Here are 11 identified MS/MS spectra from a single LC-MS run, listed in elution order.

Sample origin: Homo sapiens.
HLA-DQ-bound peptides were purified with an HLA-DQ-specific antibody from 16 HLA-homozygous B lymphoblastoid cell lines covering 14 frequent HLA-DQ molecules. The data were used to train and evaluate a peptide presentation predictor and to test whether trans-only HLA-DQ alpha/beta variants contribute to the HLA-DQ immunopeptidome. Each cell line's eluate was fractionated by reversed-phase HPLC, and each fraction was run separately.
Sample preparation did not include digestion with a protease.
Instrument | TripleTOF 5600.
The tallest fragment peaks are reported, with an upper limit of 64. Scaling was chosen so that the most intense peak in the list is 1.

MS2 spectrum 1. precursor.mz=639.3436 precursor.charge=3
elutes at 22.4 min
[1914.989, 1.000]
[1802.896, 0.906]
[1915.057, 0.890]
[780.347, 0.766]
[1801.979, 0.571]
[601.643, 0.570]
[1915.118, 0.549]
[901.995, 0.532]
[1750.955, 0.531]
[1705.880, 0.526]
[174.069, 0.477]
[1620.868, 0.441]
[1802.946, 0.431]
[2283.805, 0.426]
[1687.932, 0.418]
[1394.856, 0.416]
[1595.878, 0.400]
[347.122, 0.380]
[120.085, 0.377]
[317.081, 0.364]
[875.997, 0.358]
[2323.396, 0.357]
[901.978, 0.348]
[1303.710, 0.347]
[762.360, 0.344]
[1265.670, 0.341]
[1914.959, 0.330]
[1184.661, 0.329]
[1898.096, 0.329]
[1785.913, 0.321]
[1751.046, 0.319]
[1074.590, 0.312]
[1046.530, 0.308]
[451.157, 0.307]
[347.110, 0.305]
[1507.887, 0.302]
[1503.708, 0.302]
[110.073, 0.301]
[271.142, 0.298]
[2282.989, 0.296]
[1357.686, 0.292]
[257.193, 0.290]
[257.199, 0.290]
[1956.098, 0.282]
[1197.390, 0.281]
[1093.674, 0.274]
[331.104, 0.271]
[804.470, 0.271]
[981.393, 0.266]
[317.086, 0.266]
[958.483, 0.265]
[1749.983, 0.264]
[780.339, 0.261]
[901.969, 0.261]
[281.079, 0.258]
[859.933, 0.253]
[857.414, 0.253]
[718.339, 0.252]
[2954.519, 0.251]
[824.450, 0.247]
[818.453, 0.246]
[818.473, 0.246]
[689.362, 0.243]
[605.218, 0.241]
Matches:
* LPGFYRKTKLVGFQDM[+15.9949]: probable, 90%
Share of listed intensity explained: 17% | Protein's organism: Homo sapiens | Precursor neutral mass: 1915.009 Da
Interpreted peaks:
mz,ion
281.079,y2
601.643,y15(3+)
818.473,b14(2+)
875.997,b15(2+)
901.969,y15(2+)
1074.590,b9-NH3
1507.887,b13
1705.880,y14
1750.955,b15
1785.913,y15-NH3
1802.946,y15

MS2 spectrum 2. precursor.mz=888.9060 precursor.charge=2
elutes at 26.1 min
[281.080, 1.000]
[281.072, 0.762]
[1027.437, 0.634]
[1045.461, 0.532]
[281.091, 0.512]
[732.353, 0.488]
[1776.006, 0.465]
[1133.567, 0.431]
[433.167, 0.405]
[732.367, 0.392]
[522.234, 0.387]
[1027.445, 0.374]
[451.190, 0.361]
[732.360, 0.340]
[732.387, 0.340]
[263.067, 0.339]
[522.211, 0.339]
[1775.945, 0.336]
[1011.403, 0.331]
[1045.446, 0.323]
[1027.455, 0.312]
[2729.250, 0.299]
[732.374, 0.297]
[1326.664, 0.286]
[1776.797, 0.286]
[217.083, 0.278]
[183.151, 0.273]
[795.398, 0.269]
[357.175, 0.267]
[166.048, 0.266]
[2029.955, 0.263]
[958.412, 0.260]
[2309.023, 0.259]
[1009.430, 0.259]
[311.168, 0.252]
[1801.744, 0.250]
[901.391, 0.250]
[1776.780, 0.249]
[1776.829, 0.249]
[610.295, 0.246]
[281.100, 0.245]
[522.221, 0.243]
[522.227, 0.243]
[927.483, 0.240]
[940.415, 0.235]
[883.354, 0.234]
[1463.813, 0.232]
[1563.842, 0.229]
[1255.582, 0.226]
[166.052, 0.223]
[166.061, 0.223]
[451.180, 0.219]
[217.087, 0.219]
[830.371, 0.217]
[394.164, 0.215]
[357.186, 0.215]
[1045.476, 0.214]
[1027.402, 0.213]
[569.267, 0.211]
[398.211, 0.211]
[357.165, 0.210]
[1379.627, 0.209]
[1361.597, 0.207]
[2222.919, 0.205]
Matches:
* SPGGVSESEAGSPLAGLDM[+15.9949]: secure, 99%
Share of listed intensity explained: 35% | Protein's organism: Homo sapiens | Precursor neutral mass: 1775.797 Da
Interpreted peaks:
mz,ion
166.052,y1
217.083,y2-CH4SO
263.067,y2-H2O
281.080,y2
311.168,int PGGV
357.175,int AGLD
394.164,y3
398.211,b5
433.167,y4-H2O
451.190,y4
522.221,y5
732.360,y7
830.371,b9
901.391,b10
940.415,b11-H2O
958.412,b11
1027.437,b12-H2O
1045.446,b12
1255.582,b14
1361.597,y14-H2O
1379.627,y14
1776.797,precursor

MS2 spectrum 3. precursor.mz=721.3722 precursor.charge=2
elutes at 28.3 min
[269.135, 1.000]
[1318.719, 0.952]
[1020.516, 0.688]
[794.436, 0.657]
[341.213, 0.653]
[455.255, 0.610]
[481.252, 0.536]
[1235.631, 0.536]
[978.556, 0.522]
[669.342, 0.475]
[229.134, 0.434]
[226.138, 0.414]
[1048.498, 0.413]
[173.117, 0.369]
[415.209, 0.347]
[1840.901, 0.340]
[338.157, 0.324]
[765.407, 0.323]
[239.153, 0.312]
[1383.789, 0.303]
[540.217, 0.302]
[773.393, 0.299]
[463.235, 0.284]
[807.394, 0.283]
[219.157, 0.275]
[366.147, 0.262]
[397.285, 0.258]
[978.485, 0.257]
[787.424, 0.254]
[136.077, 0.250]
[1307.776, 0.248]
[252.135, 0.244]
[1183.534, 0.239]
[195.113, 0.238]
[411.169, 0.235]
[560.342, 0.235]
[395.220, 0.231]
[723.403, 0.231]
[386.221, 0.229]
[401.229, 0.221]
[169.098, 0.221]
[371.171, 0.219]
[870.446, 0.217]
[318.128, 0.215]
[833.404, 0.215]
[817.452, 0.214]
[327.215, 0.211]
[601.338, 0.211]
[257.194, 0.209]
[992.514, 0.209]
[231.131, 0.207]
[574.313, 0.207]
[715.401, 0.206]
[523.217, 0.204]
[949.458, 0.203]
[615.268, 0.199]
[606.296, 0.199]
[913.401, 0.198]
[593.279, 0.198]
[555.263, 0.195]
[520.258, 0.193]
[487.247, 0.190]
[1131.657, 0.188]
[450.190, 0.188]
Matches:
* INIIM[+15.9949]DGPPAQSLG: probable, 90%
Share of listed intensity explained: 17% | Precursor neutral mass: 1440.730 Da
Interpreted peaks:
mz,ion
341.213,b3
555.263,y6-NH3
601.338,b5
669.342,y7
773.393,b7
870.446,b8
949.458,b9-H2O
1020.516,b10-H2O
1235.631,b12-H2O

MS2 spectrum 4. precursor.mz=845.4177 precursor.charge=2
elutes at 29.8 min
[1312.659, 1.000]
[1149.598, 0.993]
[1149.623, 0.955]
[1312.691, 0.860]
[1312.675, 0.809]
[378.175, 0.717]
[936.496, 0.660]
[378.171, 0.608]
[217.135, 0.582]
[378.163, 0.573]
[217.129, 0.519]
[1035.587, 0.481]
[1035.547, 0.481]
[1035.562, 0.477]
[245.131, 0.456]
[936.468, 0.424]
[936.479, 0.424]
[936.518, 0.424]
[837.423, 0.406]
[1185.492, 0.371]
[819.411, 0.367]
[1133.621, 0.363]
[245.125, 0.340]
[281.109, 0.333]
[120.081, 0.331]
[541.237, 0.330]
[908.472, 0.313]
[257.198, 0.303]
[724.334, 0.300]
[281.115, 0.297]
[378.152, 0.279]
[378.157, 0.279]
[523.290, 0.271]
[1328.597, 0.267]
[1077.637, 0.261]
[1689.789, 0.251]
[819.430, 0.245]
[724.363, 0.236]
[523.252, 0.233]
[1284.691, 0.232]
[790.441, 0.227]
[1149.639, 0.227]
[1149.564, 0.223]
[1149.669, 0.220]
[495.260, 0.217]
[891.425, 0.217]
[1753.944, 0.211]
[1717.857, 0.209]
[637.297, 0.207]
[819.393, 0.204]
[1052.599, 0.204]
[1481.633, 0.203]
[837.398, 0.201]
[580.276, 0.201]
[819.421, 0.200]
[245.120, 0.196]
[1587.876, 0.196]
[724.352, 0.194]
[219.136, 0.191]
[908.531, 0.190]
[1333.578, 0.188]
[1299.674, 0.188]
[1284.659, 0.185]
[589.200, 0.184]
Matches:
* SANLHGGSLVVNYPFD: secure, 99%
Share of listed intensity explained: 34% | Protein's organism: Homo sapiens | Precursor neutral mass: 1688.821 Da
Interpreted peaks:
mz,ion
120.081,imm F
245.125,a3
281.115,y2
378.163,y3
495.260,a5
523.252,b5
541.237,y4
580.276,b6
637.297,b7
724.334,b8
819.411,b9-H2O
837.423,b9
936.496,b10
1035.547,y9-H2O
1035.562,b11
1149.564,y11-H2O
1149.598,b12
1284.659,a13
1312.659,b13

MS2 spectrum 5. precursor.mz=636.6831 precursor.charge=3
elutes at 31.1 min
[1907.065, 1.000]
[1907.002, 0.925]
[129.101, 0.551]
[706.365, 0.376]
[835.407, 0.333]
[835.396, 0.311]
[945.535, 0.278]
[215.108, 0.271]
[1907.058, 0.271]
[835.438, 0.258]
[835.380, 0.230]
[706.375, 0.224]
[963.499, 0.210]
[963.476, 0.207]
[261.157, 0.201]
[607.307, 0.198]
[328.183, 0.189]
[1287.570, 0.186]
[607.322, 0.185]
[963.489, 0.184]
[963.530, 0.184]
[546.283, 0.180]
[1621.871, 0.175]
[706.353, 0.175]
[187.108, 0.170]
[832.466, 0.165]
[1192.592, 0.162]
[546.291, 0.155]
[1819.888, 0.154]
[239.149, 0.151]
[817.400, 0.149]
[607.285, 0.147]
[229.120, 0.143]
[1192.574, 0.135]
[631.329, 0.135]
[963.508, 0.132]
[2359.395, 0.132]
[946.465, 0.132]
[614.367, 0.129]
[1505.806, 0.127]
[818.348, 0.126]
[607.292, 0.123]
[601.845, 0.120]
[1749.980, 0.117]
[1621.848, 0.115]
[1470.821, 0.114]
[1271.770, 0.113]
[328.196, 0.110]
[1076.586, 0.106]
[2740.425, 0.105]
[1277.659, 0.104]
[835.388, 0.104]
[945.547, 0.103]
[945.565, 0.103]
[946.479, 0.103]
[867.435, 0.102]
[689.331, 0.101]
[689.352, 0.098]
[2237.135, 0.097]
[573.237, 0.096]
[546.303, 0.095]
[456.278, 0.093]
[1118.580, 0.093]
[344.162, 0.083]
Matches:
* SAKDVLFAIKEVGFRGGN: secure, 99%
Share of listed intensity explained: 25% | Protein's organism: Homo sapiens | Precursor neutral mass: 1907.027 Da
Interpreted peaks:
mz,ion
328.183,int DVL
456.278,int KDVL
601.845,b11(2+)
607.292,y6
614.367,b6
689.331,y7-NH3
706.365,y7
817.400,y8-H2O
832.466,b8
835.407,y8
945.535,b9
946.479,y9-NH3
963.499,y9
1076.586,y10
1277.659,y12-NH3
1505.806,b14
1621.871,y15
1749.980,y16

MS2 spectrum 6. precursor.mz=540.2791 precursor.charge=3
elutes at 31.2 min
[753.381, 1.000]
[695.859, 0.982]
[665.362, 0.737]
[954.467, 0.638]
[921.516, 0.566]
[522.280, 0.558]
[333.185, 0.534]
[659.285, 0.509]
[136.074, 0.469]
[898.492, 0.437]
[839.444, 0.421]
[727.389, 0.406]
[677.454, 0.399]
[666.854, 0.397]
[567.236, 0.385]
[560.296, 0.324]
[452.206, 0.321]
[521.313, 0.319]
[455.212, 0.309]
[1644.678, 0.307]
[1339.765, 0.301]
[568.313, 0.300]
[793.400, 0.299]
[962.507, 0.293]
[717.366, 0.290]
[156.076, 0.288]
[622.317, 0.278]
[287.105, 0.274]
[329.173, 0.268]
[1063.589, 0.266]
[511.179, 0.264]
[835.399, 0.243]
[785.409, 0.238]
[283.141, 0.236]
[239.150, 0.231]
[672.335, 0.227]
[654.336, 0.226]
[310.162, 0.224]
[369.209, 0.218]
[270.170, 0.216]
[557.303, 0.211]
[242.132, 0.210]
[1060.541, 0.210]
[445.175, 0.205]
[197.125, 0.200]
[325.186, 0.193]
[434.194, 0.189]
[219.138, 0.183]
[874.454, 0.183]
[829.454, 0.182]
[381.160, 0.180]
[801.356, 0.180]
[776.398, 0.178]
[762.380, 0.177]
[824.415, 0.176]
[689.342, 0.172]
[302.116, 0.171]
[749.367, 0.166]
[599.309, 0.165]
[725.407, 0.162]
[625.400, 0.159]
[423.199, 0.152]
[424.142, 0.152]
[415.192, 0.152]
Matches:
* VPVPQFGGGDPADIIH: probable, 90%
Share of listed intensity explained: 19% | Protein's organism: Homo sapiens | Precursor neutral mass: 1617.815 Da
Interpreted peaks:
mz,ion
156.076,y1
197.125,b2
333.185,y6(2+)
521.313,b5
568.313,y5
665.362,y6
725.407,b7
762.380,y7-H2O
839.444,b9
954.467,b10

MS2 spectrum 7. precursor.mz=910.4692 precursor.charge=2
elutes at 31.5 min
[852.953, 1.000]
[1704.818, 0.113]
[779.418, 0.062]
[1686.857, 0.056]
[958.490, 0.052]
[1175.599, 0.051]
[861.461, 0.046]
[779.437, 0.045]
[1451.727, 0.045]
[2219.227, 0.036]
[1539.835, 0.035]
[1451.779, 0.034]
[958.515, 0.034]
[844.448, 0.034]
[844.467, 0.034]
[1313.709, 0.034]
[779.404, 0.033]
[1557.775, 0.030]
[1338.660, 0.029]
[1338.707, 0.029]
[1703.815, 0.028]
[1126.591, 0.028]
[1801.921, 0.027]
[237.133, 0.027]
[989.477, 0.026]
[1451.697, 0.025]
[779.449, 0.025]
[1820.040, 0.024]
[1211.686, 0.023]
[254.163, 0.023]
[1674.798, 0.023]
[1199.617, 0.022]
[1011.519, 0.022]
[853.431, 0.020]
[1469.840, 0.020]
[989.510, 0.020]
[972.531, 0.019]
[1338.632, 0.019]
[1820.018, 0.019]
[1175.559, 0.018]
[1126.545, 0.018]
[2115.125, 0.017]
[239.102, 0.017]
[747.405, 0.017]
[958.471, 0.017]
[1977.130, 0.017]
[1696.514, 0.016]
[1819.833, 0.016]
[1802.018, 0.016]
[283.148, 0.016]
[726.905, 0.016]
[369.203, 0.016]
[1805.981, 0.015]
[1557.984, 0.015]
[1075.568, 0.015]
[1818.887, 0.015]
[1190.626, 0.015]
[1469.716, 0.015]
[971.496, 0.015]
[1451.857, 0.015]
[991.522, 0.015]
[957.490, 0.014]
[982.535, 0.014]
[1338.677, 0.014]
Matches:
* DPRLYWQGGPALGRSF: probable, 90%
Share of listed intensity explained: 50% | Protein's organism: Homo sapiens | Precursor neutral mass: 1818.924 Da
Interpreted peaks:
mz,ion
254.163,int PR
747.405,y7
844.448,y9-NH3
852.953,y15(2+)
861.461,y9
971.496,y10-H2O
989.510,y10
1175.599,y11
1338.660,y12
1451.727,y13
1686.857,y15-H2O

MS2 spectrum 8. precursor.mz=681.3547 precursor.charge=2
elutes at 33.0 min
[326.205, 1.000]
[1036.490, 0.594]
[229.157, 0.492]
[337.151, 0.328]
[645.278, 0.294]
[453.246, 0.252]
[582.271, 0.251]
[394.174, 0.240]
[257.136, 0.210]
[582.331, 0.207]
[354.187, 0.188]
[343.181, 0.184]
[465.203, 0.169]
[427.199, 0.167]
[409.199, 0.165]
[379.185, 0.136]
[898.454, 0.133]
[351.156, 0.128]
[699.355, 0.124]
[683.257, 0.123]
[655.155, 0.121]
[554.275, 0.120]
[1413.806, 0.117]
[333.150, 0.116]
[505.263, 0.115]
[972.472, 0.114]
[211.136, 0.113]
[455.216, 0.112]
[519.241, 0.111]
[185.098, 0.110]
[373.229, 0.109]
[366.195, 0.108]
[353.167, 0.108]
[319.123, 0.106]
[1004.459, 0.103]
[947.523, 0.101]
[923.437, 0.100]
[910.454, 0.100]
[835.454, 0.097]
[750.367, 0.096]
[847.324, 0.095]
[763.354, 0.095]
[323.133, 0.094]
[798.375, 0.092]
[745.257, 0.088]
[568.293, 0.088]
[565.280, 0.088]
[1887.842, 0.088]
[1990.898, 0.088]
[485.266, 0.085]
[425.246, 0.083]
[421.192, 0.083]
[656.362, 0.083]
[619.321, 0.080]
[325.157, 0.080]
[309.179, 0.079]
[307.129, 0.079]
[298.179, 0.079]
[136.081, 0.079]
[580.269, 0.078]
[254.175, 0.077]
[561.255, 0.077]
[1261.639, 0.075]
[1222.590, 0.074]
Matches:
* EPNAAVPDEIPPL: probable, 90%
Share of listed intensity explained: 35% | Protein's organism: Homo sapiens | Precursor neutral mass: 1360.695 Da
Interpreted peaks:
mz,ion
229.157,y2
323.133,b3-H2O
326.205,y3
394.174,b4-H2O
453.246,int PNAAV
455.216,int PDEI
465.203,b5-H2O
565.280,b6-NH3
582.271,b6
923.437,b9
1036.490,b10

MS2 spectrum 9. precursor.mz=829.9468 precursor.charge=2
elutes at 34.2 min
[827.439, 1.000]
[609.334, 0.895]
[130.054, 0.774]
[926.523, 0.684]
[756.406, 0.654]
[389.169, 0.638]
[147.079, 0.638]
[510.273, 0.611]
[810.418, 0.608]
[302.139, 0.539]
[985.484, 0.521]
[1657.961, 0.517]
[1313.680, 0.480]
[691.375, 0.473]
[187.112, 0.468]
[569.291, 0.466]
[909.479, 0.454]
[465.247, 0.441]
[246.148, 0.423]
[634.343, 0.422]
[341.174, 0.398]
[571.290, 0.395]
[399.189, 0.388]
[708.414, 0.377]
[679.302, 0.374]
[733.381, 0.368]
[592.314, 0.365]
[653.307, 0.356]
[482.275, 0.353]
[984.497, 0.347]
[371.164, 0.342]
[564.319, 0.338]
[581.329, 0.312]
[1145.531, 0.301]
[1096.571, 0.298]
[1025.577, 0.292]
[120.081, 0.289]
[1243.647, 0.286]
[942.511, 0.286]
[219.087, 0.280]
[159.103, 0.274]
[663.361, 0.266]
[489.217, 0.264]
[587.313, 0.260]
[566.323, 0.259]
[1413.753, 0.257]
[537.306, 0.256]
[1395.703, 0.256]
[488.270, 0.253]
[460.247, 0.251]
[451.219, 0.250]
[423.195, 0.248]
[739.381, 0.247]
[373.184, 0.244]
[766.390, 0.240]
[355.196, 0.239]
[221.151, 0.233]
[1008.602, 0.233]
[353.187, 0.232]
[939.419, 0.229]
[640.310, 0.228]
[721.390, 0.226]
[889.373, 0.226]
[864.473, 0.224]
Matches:
* AVFPQNGLVVSSVDVQ: probable, 90%
Share of listed intensity explained: 37% | Protein's organism: Homo sapiens | Precursor neutral mass: 1657.879 Da
Interpreted peaks:
mz,ion
120.081,imm F
130.054,y1-NH3
147.079,y1
246.148,y2
302.139,int SVD
389.169,int SSVD
460.247,y4
510.273,int PQNGL
609.334,int PQNGLV
640.310,b6-NH3
733.381,y7
810.418,b8-NH3
827.439,b8
909.479,b9-NH3
926.523,b9
1025.577,b10
1413.753,b14

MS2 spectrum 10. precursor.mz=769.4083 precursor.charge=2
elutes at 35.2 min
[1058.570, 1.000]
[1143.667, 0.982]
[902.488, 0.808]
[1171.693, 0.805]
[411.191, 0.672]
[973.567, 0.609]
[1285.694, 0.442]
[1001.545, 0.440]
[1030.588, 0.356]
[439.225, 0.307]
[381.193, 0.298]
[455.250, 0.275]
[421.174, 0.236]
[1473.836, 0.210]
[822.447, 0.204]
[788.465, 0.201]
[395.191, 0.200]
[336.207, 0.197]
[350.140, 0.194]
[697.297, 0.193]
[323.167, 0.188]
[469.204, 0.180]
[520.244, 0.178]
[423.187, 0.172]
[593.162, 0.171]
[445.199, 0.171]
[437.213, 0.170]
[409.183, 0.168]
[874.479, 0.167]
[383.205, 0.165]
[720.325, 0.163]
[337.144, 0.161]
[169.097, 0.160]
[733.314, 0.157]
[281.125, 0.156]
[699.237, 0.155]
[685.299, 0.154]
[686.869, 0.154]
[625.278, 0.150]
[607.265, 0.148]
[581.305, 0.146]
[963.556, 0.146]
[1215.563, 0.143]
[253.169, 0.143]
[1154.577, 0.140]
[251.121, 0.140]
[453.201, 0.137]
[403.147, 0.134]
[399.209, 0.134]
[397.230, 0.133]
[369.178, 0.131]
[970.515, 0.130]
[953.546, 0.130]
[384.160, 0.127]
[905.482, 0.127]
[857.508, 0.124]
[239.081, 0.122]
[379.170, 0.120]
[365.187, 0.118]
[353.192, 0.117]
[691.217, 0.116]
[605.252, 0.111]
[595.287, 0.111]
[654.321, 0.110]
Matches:
* [-17.0265]-QPLPVRGGNVGINSF: secure, 99%
Share of listed intensity explained: 42% | Protein's organism: Homo sapiens | Precursor neutral mass: 1536.802 Da
Interpreted peaks:
mz,ion
350.140,y3-NH3
520.244,y5-NH3
686.869,b14(2+)
788.465,b8
874.479,a9
902.488,b9
973.567,a10
1001.545,b10
1030.588,a11
1058.570,b11
1143.667,a12
1171.693,b12
1285.694,b13

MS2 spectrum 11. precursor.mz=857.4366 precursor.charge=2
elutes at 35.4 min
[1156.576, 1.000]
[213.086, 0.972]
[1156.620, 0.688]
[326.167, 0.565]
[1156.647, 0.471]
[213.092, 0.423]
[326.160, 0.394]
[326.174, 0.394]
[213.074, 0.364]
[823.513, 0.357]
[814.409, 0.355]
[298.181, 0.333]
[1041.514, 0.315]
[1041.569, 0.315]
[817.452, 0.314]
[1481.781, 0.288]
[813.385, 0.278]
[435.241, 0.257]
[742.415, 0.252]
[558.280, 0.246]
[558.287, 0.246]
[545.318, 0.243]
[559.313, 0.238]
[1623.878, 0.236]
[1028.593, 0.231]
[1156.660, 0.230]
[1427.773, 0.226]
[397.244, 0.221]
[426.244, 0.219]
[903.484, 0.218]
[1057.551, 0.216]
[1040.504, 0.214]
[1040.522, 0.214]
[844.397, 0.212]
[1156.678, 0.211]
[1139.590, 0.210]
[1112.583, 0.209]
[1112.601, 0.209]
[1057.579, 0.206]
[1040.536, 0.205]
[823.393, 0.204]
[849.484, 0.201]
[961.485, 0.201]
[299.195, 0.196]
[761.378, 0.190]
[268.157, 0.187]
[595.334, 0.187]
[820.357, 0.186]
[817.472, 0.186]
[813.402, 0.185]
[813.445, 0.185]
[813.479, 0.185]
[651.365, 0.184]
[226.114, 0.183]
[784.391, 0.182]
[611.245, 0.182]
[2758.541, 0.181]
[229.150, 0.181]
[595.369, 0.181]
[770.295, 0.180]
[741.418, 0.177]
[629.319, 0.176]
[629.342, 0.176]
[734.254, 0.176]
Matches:
* DPQPLGPPTPGVPDLVD: probable, 90%
Share of listed intensity explained: 19% | Protein's organism: Homo sapiens | Precursor neutral mass: 1712.859 Da
Interpreted peaks:
mz,ion
213.086,b2
558.280,y5
784.391,b8-H2O
903.484,b9
1040.504,b11-NH3
1057.551,b11
1139.590,b12-NH3
1156.620,b12
1481.781,b15